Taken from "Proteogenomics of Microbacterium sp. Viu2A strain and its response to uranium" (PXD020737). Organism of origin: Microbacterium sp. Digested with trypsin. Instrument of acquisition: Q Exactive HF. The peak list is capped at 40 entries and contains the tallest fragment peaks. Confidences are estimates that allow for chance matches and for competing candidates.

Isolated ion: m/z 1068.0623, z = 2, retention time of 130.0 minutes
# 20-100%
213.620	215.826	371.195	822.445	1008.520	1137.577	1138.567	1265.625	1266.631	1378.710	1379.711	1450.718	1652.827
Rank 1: ILDAATTALQEWGYGLASVR
P(correct): 0.90
PTMs: none; Neutral mass: 2134.110 Da
Assigned peaks: y9 at 1008.520; y11 at 1265.625; y12 at 1378.710; y10 at 1137.577; y8 at 822.445; int LQE at 371.195